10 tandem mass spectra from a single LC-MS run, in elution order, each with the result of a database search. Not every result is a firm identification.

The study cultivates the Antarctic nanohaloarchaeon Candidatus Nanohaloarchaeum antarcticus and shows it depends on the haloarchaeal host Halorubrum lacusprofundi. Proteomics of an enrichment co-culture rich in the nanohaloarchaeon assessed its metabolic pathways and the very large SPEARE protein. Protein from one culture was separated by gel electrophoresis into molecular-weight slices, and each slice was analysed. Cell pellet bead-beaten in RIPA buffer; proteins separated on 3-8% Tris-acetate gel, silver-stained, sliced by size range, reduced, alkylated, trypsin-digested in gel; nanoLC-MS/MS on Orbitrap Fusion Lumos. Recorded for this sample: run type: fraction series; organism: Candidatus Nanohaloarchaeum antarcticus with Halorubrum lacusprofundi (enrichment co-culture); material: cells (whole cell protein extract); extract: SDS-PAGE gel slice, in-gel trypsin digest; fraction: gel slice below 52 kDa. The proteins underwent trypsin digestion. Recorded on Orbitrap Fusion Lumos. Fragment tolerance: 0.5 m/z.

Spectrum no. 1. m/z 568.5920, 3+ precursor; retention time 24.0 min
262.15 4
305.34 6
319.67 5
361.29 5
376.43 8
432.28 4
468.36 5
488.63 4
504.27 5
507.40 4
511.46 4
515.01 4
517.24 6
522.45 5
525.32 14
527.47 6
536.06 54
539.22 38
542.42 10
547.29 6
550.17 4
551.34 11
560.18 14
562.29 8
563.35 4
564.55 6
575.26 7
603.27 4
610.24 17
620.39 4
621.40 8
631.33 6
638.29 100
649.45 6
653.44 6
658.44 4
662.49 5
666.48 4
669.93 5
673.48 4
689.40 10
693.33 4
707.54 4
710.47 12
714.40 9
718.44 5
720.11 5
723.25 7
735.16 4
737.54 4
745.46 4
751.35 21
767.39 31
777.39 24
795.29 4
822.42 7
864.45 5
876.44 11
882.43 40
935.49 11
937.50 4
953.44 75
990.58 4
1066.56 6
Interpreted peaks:
305.34: y3
525.32: y5
653.44: y6
710.47: y7
767.39: y8
882.43: y9
953.44: y10
1066.56: y11
539.22: b5
638.29: b6
319.67: b6++
751.35: b7
822.42: b8
937.50: b9
693.33: y7-NH3
864.45: y9-H2O
935.49: y10-H2O
Match: HDN(deam)GNVIADGGQGYASK (more likely than not); HDNGN(deam)VIADGGQGYASK (less likely)

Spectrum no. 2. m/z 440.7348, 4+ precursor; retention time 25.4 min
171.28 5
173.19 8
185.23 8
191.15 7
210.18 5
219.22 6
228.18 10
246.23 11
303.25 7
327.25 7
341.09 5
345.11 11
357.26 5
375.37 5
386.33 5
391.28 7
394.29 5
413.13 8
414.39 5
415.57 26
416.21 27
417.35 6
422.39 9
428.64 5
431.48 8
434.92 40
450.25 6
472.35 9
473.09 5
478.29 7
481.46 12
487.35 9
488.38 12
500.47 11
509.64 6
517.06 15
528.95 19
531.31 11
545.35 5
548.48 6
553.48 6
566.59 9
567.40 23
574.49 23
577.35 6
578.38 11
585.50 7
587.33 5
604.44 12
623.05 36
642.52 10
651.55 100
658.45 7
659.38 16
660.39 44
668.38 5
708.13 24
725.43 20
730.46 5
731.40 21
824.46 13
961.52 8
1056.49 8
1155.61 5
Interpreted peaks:
246.23: y2
375.37: y3
531.31: y5
668.38: y6
725.43: y7
824.46: y8
961.52: y9
481.46: y9++
517.06: y10++
574.49: y11++
623.05: y12++
415.57: y12+++
651.55: y13++
434.92: y13+++
708.13: y14++
173.19: b4++
357.26: y3-H2O
642.52: y13-H2O++
327.25: b4-H2O
487.35: a6
228.18: y2-H2O or b3-H2O
345.11: b4 or y10+++
472.35: y9-H2O++ or y14+++
Match: GSTVIGPDAHVGHGVEVK at M+1 (almost certain)
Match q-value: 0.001

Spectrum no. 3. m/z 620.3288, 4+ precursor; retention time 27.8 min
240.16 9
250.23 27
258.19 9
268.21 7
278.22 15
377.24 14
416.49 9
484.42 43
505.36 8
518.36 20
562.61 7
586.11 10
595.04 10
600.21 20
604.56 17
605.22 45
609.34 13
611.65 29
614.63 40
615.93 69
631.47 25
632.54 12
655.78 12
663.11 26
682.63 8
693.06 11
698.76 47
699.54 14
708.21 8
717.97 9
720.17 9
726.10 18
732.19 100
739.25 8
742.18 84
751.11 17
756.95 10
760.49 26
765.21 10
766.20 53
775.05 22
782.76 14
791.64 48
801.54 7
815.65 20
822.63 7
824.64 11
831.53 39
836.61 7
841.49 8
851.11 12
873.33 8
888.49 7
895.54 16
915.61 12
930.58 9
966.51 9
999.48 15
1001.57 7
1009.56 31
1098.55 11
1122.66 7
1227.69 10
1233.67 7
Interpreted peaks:
518.36: y4
631.47: y5
760.49: y6
831.53: y7
416.49: y7++
930.58: y8
1001.57: y9
1227.69: y11
614.63: y11++
717.97: y18+++
751.11: y19+++
775.05: b13++
824.64: b14++
1233.67: b10-H2O
766.20: b13-H2O++
815.65: b14-H2O++
851.11: b15-H2O++
915.61: b16-H2O++
1122.66: a9
615.93: p-H2O++++
632.54: y5 isotope
Match: EVVEERLH(cam)TTPEAVAELNTRK (less likely); E(cam)VVEERLHTTPEAVAELNTRK (less likely); EVVEE(cam)RLHTTPEAVAELNTRK (less likely); EVVE(cam)ERLHTTPEAVAELNTRK (less likely)

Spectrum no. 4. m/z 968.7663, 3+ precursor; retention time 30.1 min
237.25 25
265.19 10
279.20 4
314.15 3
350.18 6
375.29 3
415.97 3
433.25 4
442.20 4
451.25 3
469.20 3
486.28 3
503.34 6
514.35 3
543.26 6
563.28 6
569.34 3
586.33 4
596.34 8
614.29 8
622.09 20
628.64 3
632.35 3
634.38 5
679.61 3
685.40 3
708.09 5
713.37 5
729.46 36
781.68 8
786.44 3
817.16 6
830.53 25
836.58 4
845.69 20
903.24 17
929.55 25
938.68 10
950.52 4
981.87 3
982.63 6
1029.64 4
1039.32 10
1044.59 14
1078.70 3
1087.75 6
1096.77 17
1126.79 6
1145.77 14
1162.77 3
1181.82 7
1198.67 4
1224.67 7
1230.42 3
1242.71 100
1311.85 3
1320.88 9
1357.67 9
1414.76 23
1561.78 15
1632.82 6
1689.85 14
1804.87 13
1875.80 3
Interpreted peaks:
375.29: y3
503.34: y4
632.35: y5
729.46: y6
830.53: y7
415.97: y7++
929.55: y8
1044.59: y9
1145.77: y10
1242.71: y11
622.09: y11++
1357.67: y12
679.61: y12++
1414.76: y13
708.09: y13++
1561.78: y14
781.68: y14++
1632.82: y15
817.16: y15++
1689.85: y16
845.69: y16++
1804.87: y17
903.24: y17++
1875.80: y18
938.68: y18++
981.87: y19++
1039.32: y20++
1096.77: y21++
1181.82: y23++
1320.88: y25++
265.19: b2
543.26: b4
614.29: b5
713.37: b6
486.28: y4-NH3
1224.67: y11-H2O
836.58: y16-H2O++
237.25: a2
586.33: a5
685.40: a6
Match: TYYDAVDNSAN(deam)GAFGDPTDVTPEKAER (almost certain)
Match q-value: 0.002

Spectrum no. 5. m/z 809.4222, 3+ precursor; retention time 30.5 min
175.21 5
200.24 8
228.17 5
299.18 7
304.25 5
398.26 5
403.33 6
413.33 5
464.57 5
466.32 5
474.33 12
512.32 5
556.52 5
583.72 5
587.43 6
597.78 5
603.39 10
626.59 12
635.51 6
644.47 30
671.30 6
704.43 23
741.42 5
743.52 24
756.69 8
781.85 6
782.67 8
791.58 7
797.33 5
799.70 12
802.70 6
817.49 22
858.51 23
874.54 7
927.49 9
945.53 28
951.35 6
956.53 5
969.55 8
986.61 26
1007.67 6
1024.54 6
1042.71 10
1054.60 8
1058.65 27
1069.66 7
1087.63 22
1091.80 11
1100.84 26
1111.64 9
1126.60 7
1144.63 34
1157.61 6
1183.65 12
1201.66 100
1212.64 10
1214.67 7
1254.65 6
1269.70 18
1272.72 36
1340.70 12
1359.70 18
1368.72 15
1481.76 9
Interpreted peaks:
175.21: y1
466.32: y3
603.39: y4
704.43: y5
817.49: y6
945.53: y7
1058.65: y8
1157.61: y9
1214.67: y10
1007.67: y17++
228.17: b2
413.33: b4
1054.60: b9
1111.64: b10
556.52: b10++
1212.64: b11
1269.70: b12
635.51: b12++
1368.72: b13
1481.76: b14
741.42: b14++
1126.60: b20++
927.49: y7-H2O
626.59: b12-H2O++
200.24: a2
Match: (cam)-GINALRDEQGTGVLQITHYQR (about even)

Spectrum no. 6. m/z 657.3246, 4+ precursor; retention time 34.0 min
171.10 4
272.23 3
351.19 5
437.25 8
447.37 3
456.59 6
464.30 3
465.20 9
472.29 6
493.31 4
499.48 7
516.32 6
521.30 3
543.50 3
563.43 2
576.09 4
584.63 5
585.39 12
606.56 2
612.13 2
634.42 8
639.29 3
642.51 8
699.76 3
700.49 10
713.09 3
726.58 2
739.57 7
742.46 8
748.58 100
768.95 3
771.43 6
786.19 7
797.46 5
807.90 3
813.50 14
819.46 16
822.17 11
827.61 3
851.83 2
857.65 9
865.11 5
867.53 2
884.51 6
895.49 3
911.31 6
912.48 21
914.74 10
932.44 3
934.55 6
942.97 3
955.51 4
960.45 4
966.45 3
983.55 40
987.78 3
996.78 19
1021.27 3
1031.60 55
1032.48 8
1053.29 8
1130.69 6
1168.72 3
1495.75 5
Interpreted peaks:
272.23: y2
472.29: y4
585.39: y5
700.49: y6
771.43: y7
934.55: y8
1031.60: y9
516.32: y9++
642.51: y11++
1495.75: y13
748.58: y13++
822.17: y14++
857.65: y15++
914.74: y16++
996.78: y17++
1053.29: y18++
819.46: y21+++
171.10: b2
521.30: b5
634.42: b6
797.46: b7
912.48: b8
983.55: b9
1130.69: b10
895.49: b8-NH3
966.45: b9-NH3
884.51: a8
742.46: y19-H2O+++ or y19-NH3+++
1032.48: y9 isotope
Match: AVVNHLYDAFPDDHPYADLTVPR at M+1 (almost certain)
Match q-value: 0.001

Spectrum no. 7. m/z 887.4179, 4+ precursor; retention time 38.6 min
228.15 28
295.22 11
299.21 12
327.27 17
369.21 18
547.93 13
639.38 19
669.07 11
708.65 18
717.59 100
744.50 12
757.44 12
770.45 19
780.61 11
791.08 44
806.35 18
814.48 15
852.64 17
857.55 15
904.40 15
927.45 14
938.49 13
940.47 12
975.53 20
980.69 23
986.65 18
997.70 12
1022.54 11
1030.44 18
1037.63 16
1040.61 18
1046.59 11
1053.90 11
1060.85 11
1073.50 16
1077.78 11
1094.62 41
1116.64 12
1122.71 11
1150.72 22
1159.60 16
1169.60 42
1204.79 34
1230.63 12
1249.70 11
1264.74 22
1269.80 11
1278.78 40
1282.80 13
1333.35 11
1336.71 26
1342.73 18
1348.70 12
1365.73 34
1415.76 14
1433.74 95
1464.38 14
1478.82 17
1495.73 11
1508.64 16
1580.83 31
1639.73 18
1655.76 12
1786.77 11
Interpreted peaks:
639.38: y6
770.45: y7
980.69: y9
1037.63: y10
1094.62: y11
547.93: y11++
1336.71: y14
669.07: y14++
1433.74: y15
717.59: y15++
1580.83: y16
791.08: y16++
940.47: y19++
997.70: y20++
1204.79: y24++
852.64: y25+++
1342.73: y26++
938.49: y27+++
1030.44: y29+++
228.15: b3
327.27: b4
1415.76: y15-H2O
299.21: a4
1639.73: a15
1053.90: y21++ or b30+++
Match: GGIVMC(cam)DEEFADDIDKAVFPGGQGGPLMHNIAGK at M+1 (almost certain)
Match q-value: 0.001

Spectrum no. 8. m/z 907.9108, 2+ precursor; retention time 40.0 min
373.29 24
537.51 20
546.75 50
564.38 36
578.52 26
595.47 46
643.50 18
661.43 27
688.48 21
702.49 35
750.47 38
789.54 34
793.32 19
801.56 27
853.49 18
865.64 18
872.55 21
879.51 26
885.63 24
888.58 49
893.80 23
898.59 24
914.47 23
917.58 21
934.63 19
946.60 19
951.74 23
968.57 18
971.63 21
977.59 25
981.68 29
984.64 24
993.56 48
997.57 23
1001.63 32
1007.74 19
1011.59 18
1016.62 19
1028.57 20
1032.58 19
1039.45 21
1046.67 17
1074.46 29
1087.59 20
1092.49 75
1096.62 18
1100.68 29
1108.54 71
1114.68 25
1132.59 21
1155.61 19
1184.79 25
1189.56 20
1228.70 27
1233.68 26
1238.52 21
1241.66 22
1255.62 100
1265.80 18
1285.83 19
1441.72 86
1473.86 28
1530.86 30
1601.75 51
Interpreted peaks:
564.38: y5
750.47: y6
879.51: y7
993.56: y8
1108.54: y9
1255.62: y10
1441.72: y11
1601.75: y12
801.56: y12++
373.29: b3
688.48: b5-H2O
917.58: b7-H2O
1233.68: b9-NH3
898.59: p-H2O++
Match: VLC(cam)WFDNEWGFANR at M+1 (almost certain)
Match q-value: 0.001

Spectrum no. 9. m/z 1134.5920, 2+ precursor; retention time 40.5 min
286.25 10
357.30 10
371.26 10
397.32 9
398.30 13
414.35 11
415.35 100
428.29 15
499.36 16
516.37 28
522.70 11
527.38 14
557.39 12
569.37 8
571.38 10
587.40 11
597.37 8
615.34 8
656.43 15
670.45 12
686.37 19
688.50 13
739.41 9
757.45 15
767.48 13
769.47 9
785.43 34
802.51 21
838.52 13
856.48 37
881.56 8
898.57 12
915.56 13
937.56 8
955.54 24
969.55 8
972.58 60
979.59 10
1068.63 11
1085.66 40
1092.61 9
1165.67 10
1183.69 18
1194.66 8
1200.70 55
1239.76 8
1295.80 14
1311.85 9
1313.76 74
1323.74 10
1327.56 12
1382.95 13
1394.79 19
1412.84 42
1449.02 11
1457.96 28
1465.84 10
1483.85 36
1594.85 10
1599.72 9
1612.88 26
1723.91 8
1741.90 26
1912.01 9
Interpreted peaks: none made
Match: no reliable match

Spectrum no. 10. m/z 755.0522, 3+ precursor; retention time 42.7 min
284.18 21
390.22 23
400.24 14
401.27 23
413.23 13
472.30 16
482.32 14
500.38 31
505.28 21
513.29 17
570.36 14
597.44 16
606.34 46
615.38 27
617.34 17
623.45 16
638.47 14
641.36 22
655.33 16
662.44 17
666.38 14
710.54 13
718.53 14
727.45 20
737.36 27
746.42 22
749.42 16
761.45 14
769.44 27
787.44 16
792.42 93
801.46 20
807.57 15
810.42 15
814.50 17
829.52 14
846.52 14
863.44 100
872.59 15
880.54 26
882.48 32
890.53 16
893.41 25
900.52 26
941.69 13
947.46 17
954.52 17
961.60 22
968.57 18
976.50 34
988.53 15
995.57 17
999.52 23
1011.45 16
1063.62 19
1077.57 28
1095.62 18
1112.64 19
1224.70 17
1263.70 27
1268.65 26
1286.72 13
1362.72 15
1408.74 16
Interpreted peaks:
390.22: y4
505.28: y5
606.34: y6
792.42: y7
863.44: y8
976.50: y9
1077.57: y10
1263.70: y12
1362.72: y13
500.38: b5
597.44: b6
801.46: b8
900.52: b9
999.52: b10
1286.72: b13
623.45: y12-H2O++
482.32: b5-H2O
1268.65: b13-H2O
472.30: a5
Match: VASLEPGFVVDATLAWTDGSAR at M+1 (almost certain)
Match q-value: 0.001